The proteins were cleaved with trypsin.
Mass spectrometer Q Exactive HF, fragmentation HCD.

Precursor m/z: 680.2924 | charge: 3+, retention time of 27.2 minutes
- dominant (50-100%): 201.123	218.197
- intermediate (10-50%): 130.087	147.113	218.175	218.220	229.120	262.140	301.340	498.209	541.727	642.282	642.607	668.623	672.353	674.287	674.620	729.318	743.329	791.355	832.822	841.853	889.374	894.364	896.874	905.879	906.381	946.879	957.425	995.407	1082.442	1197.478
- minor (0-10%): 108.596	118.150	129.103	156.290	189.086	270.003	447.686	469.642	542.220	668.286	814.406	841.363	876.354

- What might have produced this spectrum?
  1. DLEDRNVDSTCEDREDK, 0.99

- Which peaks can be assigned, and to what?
  147.11 (y1); 262.14 (y2); 791.36 (y6); 894.36 (y7); 447.69 (y7^2+); 995.41 (y8); 498.21 (y8^2+); 1082.44 (y9); 541.73 (y9^2+); 1197.48 (y10); 841.36 (y14^2+); 905.88 (y15^2+); 229.12 (b2); 743.33 (b6); 957.43 (b8); 889.37 (b15^2+); 946.88 (b16^2+); 129.10 (y1-H2O); 130.09 (y1-NH3); 876.35 (y7-H2O); 896.87 (y15-H2O^2+); 201.12 (a2); 674.29 (parent-H2O^3+); 674.62 (parent-NH3^3+); 189.09 (int. ST); 906.38 (y15^2+ isotope)

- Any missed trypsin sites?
  n = 2; after R5 and R14.

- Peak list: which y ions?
  y1, y2, y6, y7, y8, y9, y10, y14 and y15.

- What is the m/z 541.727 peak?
  Peak m/z 541.727 -> y9^2+: the last 9 residues (STCEDREDK), charge 2+.

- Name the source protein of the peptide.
  Protein angel homolog 2 (Angel2, Q8K1C0), residues 148 to 164.